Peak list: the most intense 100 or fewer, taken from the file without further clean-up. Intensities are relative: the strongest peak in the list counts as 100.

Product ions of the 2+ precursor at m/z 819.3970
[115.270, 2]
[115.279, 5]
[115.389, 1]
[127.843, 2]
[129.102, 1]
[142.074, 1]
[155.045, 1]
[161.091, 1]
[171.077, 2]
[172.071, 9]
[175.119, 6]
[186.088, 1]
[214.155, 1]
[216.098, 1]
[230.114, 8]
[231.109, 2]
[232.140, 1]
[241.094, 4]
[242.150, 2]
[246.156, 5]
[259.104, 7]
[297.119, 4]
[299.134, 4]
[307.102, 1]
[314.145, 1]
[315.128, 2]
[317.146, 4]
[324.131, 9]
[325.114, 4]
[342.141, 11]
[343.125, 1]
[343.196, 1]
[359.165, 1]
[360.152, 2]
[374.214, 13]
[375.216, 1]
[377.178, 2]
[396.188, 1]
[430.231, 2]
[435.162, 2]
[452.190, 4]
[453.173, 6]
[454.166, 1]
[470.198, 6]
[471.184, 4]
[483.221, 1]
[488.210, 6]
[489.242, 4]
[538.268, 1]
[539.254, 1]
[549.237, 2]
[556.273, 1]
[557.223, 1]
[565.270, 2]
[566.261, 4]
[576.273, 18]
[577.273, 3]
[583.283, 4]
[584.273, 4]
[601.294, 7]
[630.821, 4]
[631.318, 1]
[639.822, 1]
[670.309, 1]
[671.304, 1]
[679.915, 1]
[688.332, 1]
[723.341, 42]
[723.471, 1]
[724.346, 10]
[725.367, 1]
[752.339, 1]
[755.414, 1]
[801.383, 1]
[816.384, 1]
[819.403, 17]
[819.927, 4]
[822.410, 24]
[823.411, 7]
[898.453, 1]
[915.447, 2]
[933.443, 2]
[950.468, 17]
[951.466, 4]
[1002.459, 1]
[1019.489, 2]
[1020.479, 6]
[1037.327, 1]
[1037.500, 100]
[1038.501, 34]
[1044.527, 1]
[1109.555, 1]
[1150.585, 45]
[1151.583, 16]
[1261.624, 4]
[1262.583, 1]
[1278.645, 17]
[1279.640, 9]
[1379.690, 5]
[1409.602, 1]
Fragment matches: y1 at 175.12; y2 at 246.16; y3 at 374.21; y4 at 489.24; y5 at 576.27; y6 at 723.34; y7 at 822.41; y8 at 950.47; y9 at 1037.50; y10 at 1150.59; y11 at 1278.65; y11^2 at 639.82; y12 at 1379.69; b2 at 172.07; b3 at 259.10; b4 at 360.15; b5 at 488.21; b6 at 601.29; b7 at 688.33; b8 at 816.38; b9 at 915.45; y8-NH3 at 933.44; y9-H2O at 1019.49; y9-NH3 at 1020.48; y11-NH3 at 1261.62; y11-H2O^2 at 630.82; b2-NH3 at 155.05; b3-H2O at 241.09; b4-H2O at 342.14; b4-NH3 at 343.13; b5-H2O at 470.20; b5-NH3 at 471.18; b6-H2O at 583.28; b7-H2O at 670.31; a3 at 231.11; internal QI-CO at 214.16; internal SQ at 216.10; internal TQ at 230.11; internal QI at 242.15; internal STQ-H2O at 299.13; internal DQA at 315.13; internal STQ at 317.15; internal TQI at 343.20; internal STQI at 430.23; y3 M+1 at 375.22; y5 M+1 at 577.27; y11-H2O^2 M+1 at 631.32; y6 M+1 at 724.35; y7 M+1 at 823.41; y8 M+1 at 951.47; y9 M+1 at 1038.50; y10 M+1 at 1151.58; y11 M+1 at 1279.64
Call: GNSTQISQVFSDQAR, 99%
Monoisotopic mass: 1636.7805 Da
Precursor mass error: -0.6 ppm
Intensity explained: 82%
Bonds covered: 13 of 14
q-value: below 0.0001
Measured neutral mass: 1636.779 Da
Order not fixed by the main ion series: G1-N2

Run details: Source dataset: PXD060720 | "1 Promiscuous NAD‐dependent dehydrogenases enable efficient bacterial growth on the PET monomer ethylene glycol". Species: Paracoccus denitrificans SD1. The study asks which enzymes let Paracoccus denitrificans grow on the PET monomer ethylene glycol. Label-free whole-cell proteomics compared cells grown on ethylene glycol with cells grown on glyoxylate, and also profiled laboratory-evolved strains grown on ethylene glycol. Recorded for this sample: material: cells. Digestion enzyme: trypsin. Instrument and fragmentation method: Orbitrap Exploris 480, HCD.